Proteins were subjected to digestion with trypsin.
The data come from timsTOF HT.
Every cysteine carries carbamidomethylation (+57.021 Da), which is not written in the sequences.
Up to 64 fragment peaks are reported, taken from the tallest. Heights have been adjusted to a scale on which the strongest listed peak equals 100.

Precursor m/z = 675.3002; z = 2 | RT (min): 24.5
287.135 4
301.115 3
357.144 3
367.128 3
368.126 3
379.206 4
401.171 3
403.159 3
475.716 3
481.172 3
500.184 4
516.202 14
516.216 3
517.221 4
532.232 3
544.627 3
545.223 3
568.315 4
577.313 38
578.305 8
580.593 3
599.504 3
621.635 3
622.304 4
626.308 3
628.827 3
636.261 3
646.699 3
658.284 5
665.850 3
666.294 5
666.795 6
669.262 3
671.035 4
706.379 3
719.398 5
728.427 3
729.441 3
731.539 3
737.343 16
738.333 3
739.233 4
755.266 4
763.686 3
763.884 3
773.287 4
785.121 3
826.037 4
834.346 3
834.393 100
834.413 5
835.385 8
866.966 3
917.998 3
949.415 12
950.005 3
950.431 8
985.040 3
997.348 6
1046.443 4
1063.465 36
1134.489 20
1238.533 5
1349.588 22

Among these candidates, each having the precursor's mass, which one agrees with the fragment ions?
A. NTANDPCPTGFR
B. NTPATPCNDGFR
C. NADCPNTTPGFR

Answer: A
Ion matches (b and y): 12 for A, 2 for B and 4 for C.

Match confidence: confident
Peak annotations: y7 (834.393), y5 (577.313), y9 (1063.465), precursor (1349.588), y10 (1134.489), y6 (737.343), b5 (516.202), y8 (949.415), precursor-NH3(2+) (666.795), precursor-H2O(2+) (666.294), b3 (287.135), y9-NH3 (1046.443), b7 (773.287), y3 (379.206), b7-H2O (755.266), b4 (401.171), y9(2+) (532.232), int AND (301.115)